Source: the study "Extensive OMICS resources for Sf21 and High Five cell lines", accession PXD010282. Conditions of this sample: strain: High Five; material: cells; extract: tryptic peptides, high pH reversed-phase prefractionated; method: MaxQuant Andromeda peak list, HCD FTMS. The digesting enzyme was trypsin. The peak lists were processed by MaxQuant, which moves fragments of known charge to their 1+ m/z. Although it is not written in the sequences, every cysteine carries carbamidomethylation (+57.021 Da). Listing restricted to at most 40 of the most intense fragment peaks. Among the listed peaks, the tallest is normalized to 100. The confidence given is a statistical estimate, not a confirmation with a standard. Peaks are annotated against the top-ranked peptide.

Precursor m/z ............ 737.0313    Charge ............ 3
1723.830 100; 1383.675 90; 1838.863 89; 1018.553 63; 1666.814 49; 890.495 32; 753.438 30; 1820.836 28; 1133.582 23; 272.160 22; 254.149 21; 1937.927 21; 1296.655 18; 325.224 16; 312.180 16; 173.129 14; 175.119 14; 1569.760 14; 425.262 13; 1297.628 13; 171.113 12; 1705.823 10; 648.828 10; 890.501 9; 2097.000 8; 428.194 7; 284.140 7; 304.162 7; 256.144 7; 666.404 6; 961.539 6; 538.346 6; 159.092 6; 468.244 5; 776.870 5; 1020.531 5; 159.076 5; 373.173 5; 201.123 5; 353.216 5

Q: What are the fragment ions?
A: 175.12 [y1 +R], 312.18 [y2 +H], 425.26 [y3 +I], 538.35 [y4 +I], 666.40 [y5 +Q], 753.44 [y6 +S], 890.50 [y7 +H], 961.54 [y8 +A], 1018.55 [y9 +G], 1133.58 [y10 +D], 1296.66 [y11 +Y], 648.83 [y11++], 1383.68 [y12 +S], 1569.76 [y13 +W], 1666.81 [y14 +P], 1723.83 [y15 +G], 1838.86 [y16 +D], 1937.93 [y17 +V], 171.11 [b2 +LG], 272.16 [b3 +T], 776.87 [y13-NH3++], 1705.82 [y15-H2O], 1820.84 [y16-H2O], 254.15 [b3-H2O], 353.22 [b4-H2O], 468.24 [b5-H2O], 159.08 [int GT], 173.13 [int TV-CO], 201.12 [int TV], 256.14 [int PW-CO], 284.14 [int PW], 373.17 [int GTVD], 428.19 [int GPWS], 159.09 [immonium W]

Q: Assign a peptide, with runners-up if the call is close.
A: LGTVDGPWSYDGAHSQIIHR 99%

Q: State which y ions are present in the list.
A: y1, y2, y3, y4, y5, y6, y7, y8, y9, y10, y11, y12, y13, y14, y15, y16 and y17.

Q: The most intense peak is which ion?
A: The annotation at m/z 1723.830 is y15, which stands for the last 15 residues (GPWSYDGAHSQIIHR), charge 1+.

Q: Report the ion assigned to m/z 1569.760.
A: The ion observed at m/z 1569.760 is y13. It represents the last 13 residues (WSYDGAHSQIIHR), charge 1+.

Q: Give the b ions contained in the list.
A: b2 and b3.